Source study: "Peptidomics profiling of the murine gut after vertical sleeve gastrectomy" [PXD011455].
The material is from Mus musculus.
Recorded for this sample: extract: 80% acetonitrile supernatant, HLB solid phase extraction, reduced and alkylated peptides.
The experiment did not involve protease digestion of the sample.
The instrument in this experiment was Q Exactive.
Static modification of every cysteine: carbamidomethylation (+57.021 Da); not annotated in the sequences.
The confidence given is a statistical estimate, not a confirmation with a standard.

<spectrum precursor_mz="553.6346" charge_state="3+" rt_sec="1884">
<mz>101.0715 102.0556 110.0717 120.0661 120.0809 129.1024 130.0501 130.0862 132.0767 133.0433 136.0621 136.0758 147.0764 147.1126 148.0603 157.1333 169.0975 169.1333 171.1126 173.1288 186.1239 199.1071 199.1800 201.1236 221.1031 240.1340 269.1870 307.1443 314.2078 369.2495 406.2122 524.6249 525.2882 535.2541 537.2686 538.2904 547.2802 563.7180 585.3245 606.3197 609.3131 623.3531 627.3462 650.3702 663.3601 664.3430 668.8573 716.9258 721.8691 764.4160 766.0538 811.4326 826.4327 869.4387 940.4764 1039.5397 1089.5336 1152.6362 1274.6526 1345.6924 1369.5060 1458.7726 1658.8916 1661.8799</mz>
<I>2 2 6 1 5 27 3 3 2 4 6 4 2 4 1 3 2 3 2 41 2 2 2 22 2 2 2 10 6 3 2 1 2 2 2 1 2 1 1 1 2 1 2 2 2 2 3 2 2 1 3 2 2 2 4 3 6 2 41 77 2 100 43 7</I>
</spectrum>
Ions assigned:
  147.11 y1 +K
  307.14 y2 +C
  406.21 y3 +V
  535.25 y4 +E
  1089.53 y9
  609.31 y10^2+ +K
  1274.65 y11 +G
  1345.69 y12 +A
  1458.77 y13 +L
  524.62 y14^3+ +L
  201.12 b2 +SL
  314.21 b3 +L
  627.35 b12^2+
  129.10 y1-18
  130.09 y1-17
  664.34 y12-18^2+
  173.13 a2
  1658.89 parent
  186.12 int(GK)
  102.06 imm. E
  133.04 imm. C(cam)
ID: SLLAGKVRPSDEVCK 0.99
Molecular formula: C70H123N21O23S; Explained intensity: 79%; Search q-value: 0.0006; Protein match: Cystathionine beta-synthase (Cbs, Q91WT9); Protein positions: 463-477; Protein's organism: Mus musculus; Observed mass: 1657.882 Da